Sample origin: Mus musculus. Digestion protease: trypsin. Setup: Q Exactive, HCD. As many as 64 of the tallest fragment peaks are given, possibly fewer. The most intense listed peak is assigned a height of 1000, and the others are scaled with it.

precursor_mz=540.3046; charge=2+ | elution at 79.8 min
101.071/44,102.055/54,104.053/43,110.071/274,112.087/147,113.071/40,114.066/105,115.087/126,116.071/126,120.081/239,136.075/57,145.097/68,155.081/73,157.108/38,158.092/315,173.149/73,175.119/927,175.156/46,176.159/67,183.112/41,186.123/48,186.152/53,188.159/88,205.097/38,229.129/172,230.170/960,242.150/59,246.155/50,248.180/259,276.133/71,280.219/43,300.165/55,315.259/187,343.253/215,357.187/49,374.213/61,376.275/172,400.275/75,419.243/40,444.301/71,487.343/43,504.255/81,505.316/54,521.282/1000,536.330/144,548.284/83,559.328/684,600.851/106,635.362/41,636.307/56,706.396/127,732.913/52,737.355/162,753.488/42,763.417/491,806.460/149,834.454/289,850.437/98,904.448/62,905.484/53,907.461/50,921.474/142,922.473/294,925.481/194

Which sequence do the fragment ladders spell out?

At charge 2+, a precursor m/z of 540.3046 gives a neutral mass of 1078.595 Da.

y series, C-terminal residue first, counted from water plus a proton (19.018):
y1 175.119: +156.101 = R
y2 246.155: +71.036 = A
y? 374.213: +128.058 = a gap that fits Q, or A + G (order open)
y? 521.282: +147.069 = F
y? 636.307: +115.025 = D
y? 737.355: +101.048 = T
Gap from the last y ion to MH+: 342.25 = L/I with the terminal +229.16

Stepping through the b ions from the N-terminus, beginning from a proton (1.007):
b1 343.253: +342.246 = L/I with the terminal +229.16
b2 444.301: +101.048 = T
b3 559.328: +115.027 = D
b4 706.396: +147.068 = F
b5 763.417: +57.021 = G
b6 834.454: +71.037 = A
b7 905.484: +71.030 = A
What remains between the final b ion and the whole peptide (MH+, less water)? 156.11 = R

The matched peptide reads (tmt)-LTDFGAAR and has a calculated mass of 1078.597 Da. These steps cannot tell L from I.

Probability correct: 99%
Explained peaks: 175.12 is y1 | 246.16 is y2 | 374.21 is y4 | 521.28 is y5 | 636.31 is y6 | 737.36 is y7 | 343.25 is b1 | 444.30 is b2 | 559.33 is b3 | 706.40 is b4 | 763.42 is b5 | 834.45 is b6 | 905.48 is b7 | 157.11 is y1-H2O | 158.09 is y1-NH3 | 229.13 is y2-NH3 | 300.17 is y3-NH3 | 357.19 is y4-NH3 | 504.26 is y5-NH3 | 315.26 is a1 | 806.46 is a6 | 205.10 is int(FG) | 276.13 is int(FGA) | 112.09 is R-NH3 immonium | 120.08 is F immonium | 230.17 is tag ion